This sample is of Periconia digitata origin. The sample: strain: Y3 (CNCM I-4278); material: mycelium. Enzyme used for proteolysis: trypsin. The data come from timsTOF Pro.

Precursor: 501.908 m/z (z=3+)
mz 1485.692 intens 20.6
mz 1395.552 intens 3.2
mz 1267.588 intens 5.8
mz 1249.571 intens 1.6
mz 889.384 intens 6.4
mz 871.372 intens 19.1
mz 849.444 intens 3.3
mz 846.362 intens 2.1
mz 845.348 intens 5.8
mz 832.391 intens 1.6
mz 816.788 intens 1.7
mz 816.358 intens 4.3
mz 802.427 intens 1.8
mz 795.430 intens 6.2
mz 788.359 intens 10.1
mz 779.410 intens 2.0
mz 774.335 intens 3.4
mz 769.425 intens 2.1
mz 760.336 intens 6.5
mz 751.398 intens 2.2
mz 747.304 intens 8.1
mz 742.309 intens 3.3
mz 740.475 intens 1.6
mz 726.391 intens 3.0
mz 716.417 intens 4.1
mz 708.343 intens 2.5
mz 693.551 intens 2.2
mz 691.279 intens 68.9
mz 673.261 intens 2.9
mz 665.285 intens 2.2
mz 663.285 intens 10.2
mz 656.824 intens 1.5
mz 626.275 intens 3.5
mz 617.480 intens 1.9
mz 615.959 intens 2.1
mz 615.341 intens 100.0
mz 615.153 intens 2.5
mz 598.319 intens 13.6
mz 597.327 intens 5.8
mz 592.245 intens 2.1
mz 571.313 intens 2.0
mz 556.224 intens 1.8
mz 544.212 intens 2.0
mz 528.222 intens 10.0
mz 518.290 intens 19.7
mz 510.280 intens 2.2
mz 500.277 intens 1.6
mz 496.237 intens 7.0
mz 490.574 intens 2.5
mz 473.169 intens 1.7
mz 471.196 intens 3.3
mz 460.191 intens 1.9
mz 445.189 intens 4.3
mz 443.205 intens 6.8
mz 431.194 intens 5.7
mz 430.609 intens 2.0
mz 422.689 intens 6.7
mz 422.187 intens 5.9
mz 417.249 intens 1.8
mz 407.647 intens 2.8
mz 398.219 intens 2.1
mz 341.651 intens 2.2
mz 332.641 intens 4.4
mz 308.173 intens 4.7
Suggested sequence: AFDHGYPTPTLER
Probability: 99%
Modifications: none
Molecular formula: C68H98N18O21
Share of listed intensity explained: 65%
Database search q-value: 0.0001
Protein match: UDP-galactopyranose mutase (PDIGIT_LOCUS7641, A0A9W4XN45)
Residues: 438-450
Observed mass: 1502.702 Da
Residues the ladder does not order: A1-H4, P7-T8, L11-R13
Matched peaks:
mz 1485.692 intens 20.6 "none"
mz 1395.552 intens 3.2 "none"
mz 1267.588 intens 5.8 "y11-H2O+"
mz 1249.571 intens 1.6 "none"
mz 889.384 intens 6.4 "b8+"
mz 871.372 intens 19.1 "b8-H2O+"
mz 849.444 intens 3.3 "none"
mz 846.362 intens 2.1 "none"
mz 845.348 intens 5.8 "none"
mz 832.391 intens 1.6 "none"
mz 816.788 intens 1.7 "none"
mz 816.358 intens 4.3 "none"
mz 802.427 intens 1.8 "none"
mz 795.430 intens 6.2 "y7-H2O+"
mz 788.359 intens 10.1 "none"
mz 779.410 intens 2.0 "none"
mz 774.335 intens 3.4 "none"
mz 769.425 intens 2.1 "none"
mz 760.336 intens 6.5 "none"
mz 751.398 intens 2.2 "none"
mz 747.304 intens 8.1 "none"
mz 742.309 intens 3.3 "none"
mz 740.475 intens 1.6 "none"
mz 726.391 intens 3.0 "none"
mz 716.417 intens 4.1 "none"
mz 708.343 intens 2.5 "y12-NH3++"
mz 693.551 intens 2.2 "none"
mz 691.279 intens 68.9 "b6+"
mz 673.261 intens 2.9 "b6-H2O+"
mz 665.285 intens 2.2 "none"
mz 663.285 intens 10.2 "a6+"
mz 656.824 intens 1.5 "none"
mz 626.275 intens 3.5 "none"
mz 617.480 intens 1.9 "none"
mz 615.959 intens 2.1 "none"
mz 615.341 intens 100.0 "y5+"
mz 615.153 intens 2.5 "none"
mz 598.319 intens 13.6 "y5-NH3+"
mz 597.327 intens 5.8 "y5-H2O+"
mz 592.245 intens 2.1 "none"
mz 571.313 intens 2.0 "none"
mz 556.224 intens 1.8 "none"
mz 544.212 intens 2.0 "none"
mz 528.222 intens 10.0 "b5+"
mz 518.290 intens 19.7 "y4+"
mz 510.280 intens 2.2 "none"
mz 500.277 intens 1.6 "y4-H2O+"
mz 496.237 intens 7.0 "precursor-NH3+++"
mz 490.574 intens 2.5 "none"
mz 473.169 intens 1.7 "none"
mz 471.196 intens 3.3 "b4+"
mz 460.191 intens 1.9 "none"
mz 445.189 intens 4.3 "b8++"
mz 443.205 intens 6.8 "none"
mz 431.194 intens 5.7 "none"
mz 430.609 intens 2.0 "none"
mz 422.689 intens 6.7 "none"
mz 422.187 intens 5.9 "none"
mz 417.249 intens 1.8 "y3+"
mz 407.647 intens 2.8 "none"
mz 398.219 intens 2.1 "y7-H2O++"
mz 341.651 intens 2.2 "none"
mz 332.641 intens 4.4 "none"
mz 308.173 intens 4.7 "y5++"